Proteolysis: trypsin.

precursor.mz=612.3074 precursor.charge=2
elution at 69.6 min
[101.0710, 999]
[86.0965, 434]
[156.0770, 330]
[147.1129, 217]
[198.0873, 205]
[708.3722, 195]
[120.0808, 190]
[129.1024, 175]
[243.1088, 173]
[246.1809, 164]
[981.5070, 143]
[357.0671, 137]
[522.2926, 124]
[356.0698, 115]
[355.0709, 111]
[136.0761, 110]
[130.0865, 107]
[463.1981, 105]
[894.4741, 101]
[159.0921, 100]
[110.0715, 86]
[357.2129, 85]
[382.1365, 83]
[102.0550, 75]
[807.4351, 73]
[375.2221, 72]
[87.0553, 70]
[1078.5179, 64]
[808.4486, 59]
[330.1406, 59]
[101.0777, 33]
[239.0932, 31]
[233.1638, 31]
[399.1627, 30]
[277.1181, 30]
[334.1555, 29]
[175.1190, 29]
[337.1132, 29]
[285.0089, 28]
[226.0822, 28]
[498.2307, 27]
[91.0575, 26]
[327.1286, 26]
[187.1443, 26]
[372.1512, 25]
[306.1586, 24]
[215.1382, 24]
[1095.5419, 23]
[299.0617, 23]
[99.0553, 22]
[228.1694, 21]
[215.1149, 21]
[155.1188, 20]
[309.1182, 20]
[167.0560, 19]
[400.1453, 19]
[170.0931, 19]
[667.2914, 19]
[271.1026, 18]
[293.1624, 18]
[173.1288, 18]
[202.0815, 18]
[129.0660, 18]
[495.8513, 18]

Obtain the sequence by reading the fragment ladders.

The precursor m/z of 612.3074 at charge 2+ translates to a neutral mass of 1222.600 Da.

Take water plus a proton (19.018) as the start and read the y series from the C-terminus:
y1 147.1129: +128.0951 = K
y2 246.1809: +99.0680 = V
y3 375.2221: +129.0412 = E
y4 522.2926: +147.0705 = F
y5 708.3722: +186.0796 = W
y6 807.4351: +99.0629 = V
y7 894.4741: +87.0390 = S
y8 981.5070: +87.0329 = S
y9 1095.5419: +114.0349 = N
Difference between MH+ and the last y ion: 128.07 = A with the terminal +57.02

b ions read from the N-terminal end; the starting point is a proton (1.007):
b1 129.0660: +128.0587 = A with the terminal +57.02
b2 243.1088: +114.0428 = N
b3 330.1406: +87.0318 = S

The spectrum matches (cam)-ANSSVWFEVK, whose calculated mass is 1222.598 Da.

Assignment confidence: fairly confident, 85%
Peak assignments: [(147.1129, "y1"), (246.1809, "y2"), (375.2221, "y3"), (522.2926, "y4"), (708.3722, "y5"), (807.4351, "y6"), (894.4741, "y7"), (981.5070, "y8"), (1095.5419, "y9"), (129.0660, "b1"), (243.1088, "b2"), (330.1406, "b3"), (129.1024, "y1-H2O"), (130.0865, "y1-NH3"), (228.1694, "y2-H2O"), (357.2129, "y3-H2O"), (1078.5179, "y9-NH3"), (226.0822, "b2-NH3"), (399.1627, "b4-H2O"), (400.1453, "b4-NH3"), (498.2307, "b5-H2O"), (101.0710, "a1"), (215.1149, "a2"), (202.0815, "int(NS)"), (277.1181, "int(FE)"), (306.1586, "int(WF-CO)"), (334.1555, "int(WF)"), (463.1981, "int(WFE)"), (87.0553, "imm(N)"), (102.0550, "imm(E)"), (120.0808, "imm(F)"), (159.0921, "imm(W)")]